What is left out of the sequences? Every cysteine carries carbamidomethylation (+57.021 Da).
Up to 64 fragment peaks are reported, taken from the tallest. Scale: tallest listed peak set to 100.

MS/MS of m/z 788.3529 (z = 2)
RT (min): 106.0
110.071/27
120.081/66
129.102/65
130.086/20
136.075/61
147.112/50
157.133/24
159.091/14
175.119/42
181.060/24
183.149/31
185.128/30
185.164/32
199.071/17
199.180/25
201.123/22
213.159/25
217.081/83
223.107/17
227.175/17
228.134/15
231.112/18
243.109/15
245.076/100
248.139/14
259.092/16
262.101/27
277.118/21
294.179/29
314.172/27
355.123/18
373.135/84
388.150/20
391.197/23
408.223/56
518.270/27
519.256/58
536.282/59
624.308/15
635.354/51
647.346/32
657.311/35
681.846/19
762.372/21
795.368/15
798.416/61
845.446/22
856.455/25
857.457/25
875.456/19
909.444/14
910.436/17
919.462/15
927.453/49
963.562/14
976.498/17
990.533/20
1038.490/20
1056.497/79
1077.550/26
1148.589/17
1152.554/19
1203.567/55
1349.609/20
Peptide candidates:
1. DEQFEEYVQNFK (99%)
Calculated monoisotopic mass: 1574.6889 Da; Precursor mass error: +1.5 ppm; Explained intensity: 61%; Cleavages seen: 10 of 11; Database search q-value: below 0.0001; Neutral mass: 1574.691 Da
Fragment ions:
120.081,imm(F)
129.102,y1-H2O
130.086,y1-NH3
136.075,imm(Y)
147.112,y1
217.081,a2
228.134,VQ internal
243.109,QN internal
245.076,b2
259.092,EE internal
277.118,FE internal
294.179,y2
355.123,b3-H2O
373.135,b3
391.197,y3-NH3
408.223,y3
518.270,y4-H2O
519.256,y4-NH3
536.282,y4
635.354,y5
657.311,y10-H2O(2+)
798.416,y6
909.444,y7-H2O
910.436,y7-NH3
927.453,y7
1038.490,y8-H2O
1056.497,y8
1203.567,y9
Probable second peptide in the scan: AIELATTLDGSLTNR (2+), giving y1 175.119, b2 185.128, b3 314.172, y6 647.346, y7 762.372, y8 875.456, y9 976.498, y10 1077.550, y11 1148.589

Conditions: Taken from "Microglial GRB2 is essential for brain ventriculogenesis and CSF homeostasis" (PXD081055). Organism: Mus musculus. Sample conditions: material: whole brain; genotype: wild type (Grb2 fl/fl control). Proteins were proteolysed with trypsin. Instrument used: Q Exactive Plus. Fragmentation used: HCD.